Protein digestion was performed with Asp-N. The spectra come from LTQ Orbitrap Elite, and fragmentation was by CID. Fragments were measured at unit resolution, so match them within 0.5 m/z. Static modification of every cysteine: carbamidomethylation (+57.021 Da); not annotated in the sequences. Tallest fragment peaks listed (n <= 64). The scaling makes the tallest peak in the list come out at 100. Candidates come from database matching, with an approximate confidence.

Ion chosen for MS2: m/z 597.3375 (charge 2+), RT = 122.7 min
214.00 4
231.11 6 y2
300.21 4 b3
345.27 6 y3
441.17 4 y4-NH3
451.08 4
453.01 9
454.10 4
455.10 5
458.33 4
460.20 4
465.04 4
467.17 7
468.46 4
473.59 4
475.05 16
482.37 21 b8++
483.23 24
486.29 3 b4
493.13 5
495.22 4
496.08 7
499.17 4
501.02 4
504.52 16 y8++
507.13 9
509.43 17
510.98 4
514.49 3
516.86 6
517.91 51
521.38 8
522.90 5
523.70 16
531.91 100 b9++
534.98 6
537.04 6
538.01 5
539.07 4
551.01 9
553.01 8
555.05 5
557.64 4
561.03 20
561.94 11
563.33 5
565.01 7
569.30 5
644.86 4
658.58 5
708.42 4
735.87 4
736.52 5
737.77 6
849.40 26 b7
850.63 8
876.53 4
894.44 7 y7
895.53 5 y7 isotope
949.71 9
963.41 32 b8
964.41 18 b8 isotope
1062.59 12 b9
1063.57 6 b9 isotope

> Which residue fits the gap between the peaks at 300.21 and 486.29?
The distance between the peaks is 186.08, which fits the residue mass of tryptophan (W), 186.08.

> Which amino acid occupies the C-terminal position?
Leucine or isoleucine (L/I).

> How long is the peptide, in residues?
It has 10 residues.

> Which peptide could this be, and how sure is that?
DAIWHILNVI
Est. probability: 0.99